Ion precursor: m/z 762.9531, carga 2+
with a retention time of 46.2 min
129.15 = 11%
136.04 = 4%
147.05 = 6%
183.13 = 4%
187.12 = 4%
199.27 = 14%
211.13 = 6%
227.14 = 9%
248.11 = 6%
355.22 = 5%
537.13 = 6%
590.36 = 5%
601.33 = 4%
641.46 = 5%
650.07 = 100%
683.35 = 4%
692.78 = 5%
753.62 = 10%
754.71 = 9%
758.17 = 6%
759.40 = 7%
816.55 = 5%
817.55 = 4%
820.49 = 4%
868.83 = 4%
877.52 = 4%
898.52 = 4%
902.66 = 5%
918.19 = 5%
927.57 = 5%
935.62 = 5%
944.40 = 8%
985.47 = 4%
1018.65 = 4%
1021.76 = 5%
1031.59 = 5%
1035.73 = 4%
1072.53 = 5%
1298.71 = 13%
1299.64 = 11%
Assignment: LIPEKQILSDQLK (confident)
Mods: none
Precursor error: -0.4 ppm
Explained intensity: 64%
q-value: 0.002
Organism: Mus musculus
Stretches of unproven order: S9-L12
Labelled peaks: 129.15 y1-H2O; 147.05 y1; 199.27 a2; 227.14 b2; 355.22 b6²⁺; 590.36 y5; 601.33 y10²⁺; 650.07 y11²⁺; 753.62 precursor-H2O²⁺; 816.55 y7; 927.57 y8-NH3; 935.62 b8; 944.40 y8; 1072.53 y9; 1298.71 y11; 1299.64 y11+i

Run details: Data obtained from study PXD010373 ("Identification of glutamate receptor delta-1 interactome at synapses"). Organism: Mus musculus. The sample: strain: Swiss; material: brain synaptic membrane fraction; time: postnatal day 15; extract: immunoprecipitation, on-bead tryptic digest. The protein sample was treated with trypsin for digestion. The mass spectrometer used was Orbitrap Fusion Lumos, with HCD as the fragmentation method. Expect fragment mass errors of up to 0.5 m/z.